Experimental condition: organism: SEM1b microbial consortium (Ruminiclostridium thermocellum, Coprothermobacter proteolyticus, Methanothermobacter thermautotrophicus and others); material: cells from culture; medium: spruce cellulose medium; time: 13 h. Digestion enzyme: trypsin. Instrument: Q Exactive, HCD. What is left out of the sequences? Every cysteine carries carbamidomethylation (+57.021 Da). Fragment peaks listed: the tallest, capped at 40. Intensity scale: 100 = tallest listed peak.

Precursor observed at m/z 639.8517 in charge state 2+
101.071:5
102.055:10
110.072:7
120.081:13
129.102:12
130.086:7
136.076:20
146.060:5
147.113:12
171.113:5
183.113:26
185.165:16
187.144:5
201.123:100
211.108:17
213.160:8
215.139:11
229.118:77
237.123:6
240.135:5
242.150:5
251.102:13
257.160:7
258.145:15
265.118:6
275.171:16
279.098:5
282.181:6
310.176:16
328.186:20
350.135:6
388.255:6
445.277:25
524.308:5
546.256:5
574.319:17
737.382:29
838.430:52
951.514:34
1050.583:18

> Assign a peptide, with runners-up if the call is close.
EVVLTYEGLQK
Est. probability: 99%
Other candidates: none found

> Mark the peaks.
ion	m/z
imm(Q)	101.07
a1	102.06
y1-H2O	129.10
y1-NH3	130.09
imm(Y)	136.08
y1	147.11
GL internal	171.11
VL-CO internal	185.17
LT-CO internal	187.14
a2	201.12
b2-H2O	211.11
VL internal	213.16
LT internal	215.14
b2	229.12
TY-CO internal	237.12
LQ internal	242.15
y2-H2O	257.16
y2-NH3	258.15
TY internal	265.12
y2	275.17
b3-H2O	310.18
b3	328.19
YEG internal	350.14
y3	388.26
y4	445.28
b5-H2O	524.31
y5	574.32
y6	737.38
y7	838.43
y8	951.51
y9	1050.58

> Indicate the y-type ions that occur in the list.
y1, y2, y3, y4, y5, y6, y7, y8 and y9.

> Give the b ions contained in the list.
b2 and b3.

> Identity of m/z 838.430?
The m/z 838.430 peak is y7, meaning the last 7 residues (TYEGLQK), charge 1+.

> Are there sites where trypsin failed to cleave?
Count: 0.